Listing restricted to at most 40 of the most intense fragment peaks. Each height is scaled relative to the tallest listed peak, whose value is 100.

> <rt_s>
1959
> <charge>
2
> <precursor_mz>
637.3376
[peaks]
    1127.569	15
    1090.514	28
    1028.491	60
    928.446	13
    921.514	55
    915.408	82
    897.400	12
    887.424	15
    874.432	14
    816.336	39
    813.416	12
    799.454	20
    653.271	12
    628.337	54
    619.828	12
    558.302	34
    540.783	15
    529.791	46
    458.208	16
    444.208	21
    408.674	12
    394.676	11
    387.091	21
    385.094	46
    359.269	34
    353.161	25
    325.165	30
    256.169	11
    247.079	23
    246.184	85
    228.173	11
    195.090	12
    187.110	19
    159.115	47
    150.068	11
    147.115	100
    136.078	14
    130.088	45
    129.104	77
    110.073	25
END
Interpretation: GTGHGDQYVIVK
Reliability: 0.99
Calculated mass: 1272.6463 Da; Mass error: +11.3 ppm; Bonds covered: 8 of 11; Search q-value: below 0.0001; Precursor neutral mass: 1272.661 Da; Residues the ladder does not order: G1-T2, G5-Q7
Marked peaks: [(147.115, "y1"), (246.184, "y2"), (915.408, "b9"), (129.104, "y1-H2O"), (1028.491, "b10"), (921.514, "y8"), (628.337, "p-H2O²⁺"), (529.791, "y9²⁺"), (130.088, "y1-NH3"), (816.336, "b8"), (558.302, "y10²⁺"), (359.269, "y3"), (325.165, "a4"), (110.073, "immonium H"), (353.161, "b4"), (458.208, "b9²⁺"), (1127.569, "b11"), (136.078, "immonium Y"), (195.090, "internal GH"), (897.400, "b9-H2O"), (408.674, "b8²⁺"), (653.271, "b7"), (228.173, "y2-H2O")]

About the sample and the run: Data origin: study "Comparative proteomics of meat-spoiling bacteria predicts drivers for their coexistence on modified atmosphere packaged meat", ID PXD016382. The peptides result from digestion with trypsin. MS2 spectra: HCD, acquired on Q Exactive HF-X.